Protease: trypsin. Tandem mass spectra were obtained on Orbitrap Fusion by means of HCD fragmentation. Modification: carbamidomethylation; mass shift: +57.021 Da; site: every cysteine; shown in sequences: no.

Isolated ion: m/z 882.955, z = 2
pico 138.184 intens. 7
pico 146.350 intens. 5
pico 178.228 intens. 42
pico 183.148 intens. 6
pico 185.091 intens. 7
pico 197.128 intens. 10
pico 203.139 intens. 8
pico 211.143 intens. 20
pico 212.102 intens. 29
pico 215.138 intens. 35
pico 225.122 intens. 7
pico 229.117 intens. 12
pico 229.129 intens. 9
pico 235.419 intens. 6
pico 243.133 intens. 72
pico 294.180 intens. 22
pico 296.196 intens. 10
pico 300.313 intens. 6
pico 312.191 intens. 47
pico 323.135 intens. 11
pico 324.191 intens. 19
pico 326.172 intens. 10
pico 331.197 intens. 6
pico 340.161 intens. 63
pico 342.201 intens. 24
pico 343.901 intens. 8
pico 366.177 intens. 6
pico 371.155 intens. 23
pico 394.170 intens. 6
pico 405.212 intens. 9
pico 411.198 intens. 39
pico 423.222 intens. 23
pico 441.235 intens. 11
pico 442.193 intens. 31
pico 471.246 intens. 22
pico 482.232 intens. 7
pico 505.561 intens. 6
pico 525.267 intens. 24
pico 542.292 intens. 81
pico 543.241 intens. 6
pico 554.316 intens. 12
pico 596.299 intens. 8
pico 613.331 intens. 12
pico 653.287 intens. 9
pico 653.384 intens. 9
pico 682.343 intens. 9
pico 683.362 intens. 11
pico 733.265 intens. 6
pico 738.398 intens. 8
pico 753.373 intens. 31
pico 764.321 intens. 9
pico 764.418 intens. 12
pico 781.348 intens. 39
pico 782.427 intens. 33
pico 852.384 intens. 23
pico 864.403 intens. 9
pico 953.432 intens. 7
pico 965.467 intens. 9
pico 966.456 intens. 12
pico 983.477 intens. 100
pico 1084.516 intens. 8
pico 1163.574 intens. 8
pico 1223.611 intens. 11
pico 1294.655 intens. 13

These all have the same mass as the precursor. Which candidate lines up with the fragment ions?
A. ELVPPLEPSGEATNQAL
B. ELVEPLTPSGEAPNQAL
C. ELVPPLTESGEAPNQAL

Answer: B

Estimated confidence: 0.99
Fragment matches:
ion	m/z
y2	203.139
y3	331.197
y5	542.292
y6	613.331
y10	983.477
y11	1084.516
y13	1294.655
b2	243.133
b3	342.201
b4	471.246
b7	782.427
b12	1223.611
y5-NH3	525.267
y6-NH3	596.299
y10-H2O	965.467
y10-NH3	966.456
b2-H2O	225.122
b3-H2O	324.191
b7-H2O	764.418
a2	215.138
int(PL-CO)	183.148
int(PS)	185.091
int(PL)	211.143
int(PN)	212.102
int(VE)	229.117
int(PLT-H2O)	294.180
int(PLT)	312.191
int(VEP)	326.172
int(PNQ)	340.161
int(PSGE)	371.155
int(APNQ)	411.198
int(EPLT)	441.235
int(PSGEA)	442.193